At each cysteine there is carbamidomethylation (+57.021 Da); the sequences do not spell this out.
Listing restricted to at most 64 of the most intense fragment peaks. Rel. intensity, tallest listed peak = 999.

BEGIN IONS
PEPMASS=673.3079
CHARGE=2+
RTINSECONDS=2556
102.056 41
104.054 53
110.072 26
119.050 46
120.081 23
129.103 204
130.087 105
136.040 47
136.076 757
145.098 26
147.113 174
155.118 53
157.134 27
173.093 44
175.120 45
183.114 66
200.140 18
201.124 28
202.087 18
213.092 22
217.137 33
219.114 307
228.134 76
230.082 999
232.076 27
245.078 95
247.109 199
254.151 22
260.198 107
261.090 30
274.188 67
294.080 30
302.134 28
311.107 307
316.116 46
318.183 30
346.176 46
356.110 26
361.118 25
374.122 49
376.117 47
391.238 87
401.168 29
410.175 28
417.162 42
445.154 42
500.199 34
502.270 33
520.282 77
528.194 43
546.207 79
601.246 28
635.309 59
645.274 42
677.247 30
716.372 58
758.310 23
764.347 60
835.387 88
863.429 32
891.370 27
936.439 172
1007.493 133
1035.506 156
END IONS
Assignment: YM(+15.99)VTAEDEMLK [0.99]
Mods: oxidation on M2
Bond coverage: 9 of 10
Neutral mass: 1344.601 Da
Assignments: [(136.076, "immonium Y"), (311.107, "b2"), (129.103, "y1-H2O"), (247.109, "b2-CH4SO"), (147.113, "y1"), (936.439, "y8"), (1035.506, "y9"), (260.198, "y2"), (130.087, "y1-NH3"), (835.387, "y7"), (391.238, "y3"), (520.282, "y4"), (764.347, "y6"), (635.309, "y5"), (104.054, "immonium M"), (374.122, "internal EDE"), (376.117, "internal DEM"), (346.176, "b3-CH4SO"), (316.116, "internal AED"), (417.162, "internal TAED"), (102.056, "immonium E"), (502.270, "y4-H2O"), (410.175, "b3"), (302.134, "internal TAE"), (891.370, "b8-CH4SO"), (356.110, "internal EDE-H2O")]

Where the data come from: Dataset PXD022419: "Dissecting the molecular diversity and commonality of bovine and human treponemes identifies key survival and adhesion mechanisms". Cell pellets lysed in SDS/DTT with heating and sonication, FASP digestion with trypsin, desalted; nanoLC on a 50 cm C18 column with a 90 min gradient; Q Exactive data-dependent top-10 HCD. Sample details: organism: Treponema sp. T19; material: cell pellet. Digestion protease: trypsin. The instrument in this experiment was Q Exactive.